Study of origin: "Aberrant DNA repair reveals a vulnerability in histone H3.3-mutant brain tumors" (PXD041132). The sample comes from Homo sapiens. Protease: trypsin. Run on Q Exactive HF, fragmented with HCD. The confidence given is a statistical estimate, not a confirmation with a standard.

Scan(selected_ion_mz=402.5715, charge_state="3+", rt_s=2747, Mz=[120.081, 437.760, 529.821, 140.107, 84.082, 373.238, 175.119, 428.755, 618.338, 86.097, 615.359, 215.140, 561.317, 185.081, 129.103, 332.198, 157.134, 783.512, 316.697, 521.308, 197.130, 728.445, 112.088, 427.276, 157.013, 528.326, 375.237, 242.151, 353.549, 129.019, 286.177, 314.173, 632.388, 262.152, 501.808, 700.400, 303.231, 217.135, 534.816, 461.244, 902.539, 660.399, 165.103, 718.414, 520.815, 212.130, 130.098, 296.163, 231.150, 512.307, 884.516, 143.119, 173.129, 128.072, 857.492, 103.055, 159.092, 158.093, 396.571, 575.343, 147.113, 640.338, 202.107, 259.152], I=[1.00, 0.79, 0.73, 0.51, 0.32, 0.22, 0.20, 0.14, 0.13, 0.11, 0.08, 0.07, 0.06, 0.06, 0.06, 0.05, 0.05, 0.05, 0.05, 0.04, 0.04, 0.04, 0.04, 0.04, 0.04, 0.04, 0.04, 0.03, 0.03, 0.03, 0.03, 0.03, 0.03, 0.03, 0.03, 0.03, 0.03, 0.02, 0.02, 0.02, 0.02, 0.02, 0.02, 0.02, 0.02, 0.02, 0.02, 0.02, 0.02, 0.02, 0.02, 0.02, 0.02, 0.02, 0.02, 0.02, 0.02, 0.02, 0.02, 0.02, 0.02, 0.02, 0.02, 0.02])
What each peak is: Imm-L/I at 86.10, Imm-R-NH3 at 112.09, Imm-F at 120.08, y1-NH3 at 158.09, y1 at 175.12, internal TL-H2O at 197.13, internal TL at 215.14, internal K(+56.03)E-CO at 286.18, internal K(+56.03)E-H2O at 296.16, internal K(+56.03)E at 314.17, y5++ at 316.70, b2 at 332.20, y8+++ at 353.55, y6++ at 373.24, parent-H2O+++ at 396.57, y3-NH3 at 427.28, y7-H2O++ at 428.76, y7++ at 437.76, b3 at 461.24, y8-H2O++ at 520.82, y8-NH3++ at 521.31, y4-NH3 at 528.33, y8++ at 529.82, y5-NH3 at 615.36, y5 at 632.39, y6-NH3 at 728.45
Sequences that fit:
#1 FK(+56.03)ELSTLRR: very likely
Elemental formula: C54H92N16O15
Theoretical neutral mass: 1204.6928 Da
Share of listed intensity explained: 67%
Bonds covered: 5 of 8
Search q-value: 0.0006
Protein: Spectrin alpha chain, non-erythrocytic 1 (SPTAN1, Q13813)
Position in protein: 29-37
Protein's organism: Homo sapiens
Measured neutral mass: 1204.693 Da
Stretches of unproven order: S5-R8